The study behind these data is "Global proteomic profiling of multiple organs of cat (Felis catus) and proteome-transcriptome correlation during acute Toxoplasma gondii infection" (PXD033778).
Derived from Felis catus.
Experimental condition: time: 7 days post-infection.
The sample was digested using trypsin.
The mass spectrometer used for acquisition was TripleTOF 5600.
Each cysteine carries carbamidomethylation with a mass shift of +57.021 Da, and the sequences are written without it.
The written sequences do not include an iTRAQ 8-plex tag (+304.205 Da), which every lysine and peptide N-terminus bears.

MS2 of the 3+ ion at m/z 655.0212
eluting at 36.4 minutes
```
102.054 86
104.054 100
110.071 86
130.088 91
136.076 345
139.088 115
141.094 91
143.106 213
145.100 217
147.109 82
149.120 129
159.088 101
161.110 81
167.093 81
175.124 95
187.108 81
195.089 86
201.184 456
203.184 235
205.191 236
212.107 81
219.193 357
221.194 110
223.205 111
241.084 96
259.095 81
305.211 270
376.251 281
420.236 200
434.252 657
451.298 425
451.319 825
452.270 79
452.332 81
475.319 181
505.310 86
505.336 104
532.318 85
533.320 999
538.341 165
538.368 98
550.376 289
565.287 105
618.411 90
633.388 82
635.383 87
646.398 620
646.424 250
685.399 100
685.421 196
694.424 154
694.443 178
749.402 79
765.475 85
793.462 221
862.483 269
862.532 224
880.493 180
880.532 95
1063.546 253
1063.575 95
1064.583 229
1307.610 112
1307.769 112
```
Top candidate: EVIFSMEEGSVK
P(correct): 0.99
Close rivals: none in contention
Mods: only the fixed ones; Chemical formula: C73[13C]14H143N19[15N]2O27S; Matched intensity: 40%; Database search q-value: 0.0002; Source protein: EMAP like 2 (EML2, A0ABI8AKQ9); Organism: Felis catus; Precursor neutral mass: 1962.042 Da; Order not fixed by the main ion series: M6-E8, G9-S10
Fragment matches: 533.32: b2; 451.32: y1; 434.25: b1; 646.40: b3; 550.38: y2; 305.21: intact tag; 862.48: b5-H2O; 793.46: b4; 880.49: b5; 694.44: y4; 505.34: a2; 104.05: Imm-M; 618.41: a3; 102.05: Imm-E; 765.48: a4